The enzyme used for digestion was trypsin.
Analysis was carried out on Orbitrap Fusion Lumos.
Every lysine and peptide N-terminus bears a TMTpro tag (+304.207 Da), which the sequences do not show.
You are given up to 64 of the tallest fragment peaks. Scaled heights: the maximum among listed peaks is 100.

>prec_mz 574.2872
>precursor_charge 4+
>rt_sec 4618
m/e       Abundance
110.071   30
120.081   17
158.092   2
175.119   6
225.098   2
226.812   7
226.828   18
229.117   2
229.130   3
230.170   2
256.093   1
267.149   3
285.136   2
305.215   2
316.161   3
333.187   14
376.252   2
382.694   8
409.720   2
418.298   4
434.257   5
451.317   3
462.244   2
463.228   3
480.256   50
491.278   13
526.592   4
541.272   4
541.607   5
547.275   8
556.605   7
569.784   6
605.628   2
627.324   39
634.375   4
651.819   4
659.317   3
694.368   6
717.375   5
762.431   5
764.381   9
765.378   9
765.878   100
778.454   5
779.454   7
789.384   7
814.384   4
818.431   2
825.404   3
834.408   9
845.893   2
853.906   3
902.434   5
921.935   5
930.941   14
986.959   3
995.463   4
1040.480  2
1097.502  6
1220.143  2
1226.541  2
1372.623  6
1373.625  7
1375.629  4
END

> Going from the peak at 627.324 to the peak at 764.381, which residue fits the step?
It works out to 137.057, which fits histidine (H) (residue mass 137.059).

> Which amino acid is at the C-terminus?
R (arginine).

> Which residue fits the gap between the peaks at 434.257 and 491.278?
Subtraction gives 57.021, which matches the residue mass of glycine (G) (57.021).

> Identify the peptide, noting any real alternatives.
EGPEGWREGLDHFFSAR - 99%

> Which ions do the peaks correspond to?
b_11++ 765.878
y_4+ 480.256
y_5+ 627.324
imm H 110.071
imm F 120.081
y_16++ 930.941
y_3+ 333.187
b_2+ 491.278
p+++ 765.378
y_6+ 764.381
b_12++ 834.408
y_6++ 382.694
b_12+++ 556.605
y_13++ 789.384
y_1+ 175.119
p-H2O++++ 569.784
y_16-H2O++ 921.935
y_15++ 902.434
b_4+ 717.375
b_1+ 434.257
b_9++ 651.819
y_13+++ 526.592
y_14++ 853.906
y_3-NH3+ 316.161
b_12-H2O++ 825.404
y_4-NH3+ 463.228
y_2-NH3+ 229.130
y_11-NH3++ 659.317
y_1-NH3+ 158.092
b_13+++ 605.628
internal-HF 285.136
y_4-H2O+ 462.244
whole tag 305.215
internal-LD 229.117

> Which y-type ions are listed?
y1, y3, y4, y5, y6, y13, y14, y15 and y16.

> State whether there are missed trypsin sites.
Total missed: 1 (after R7).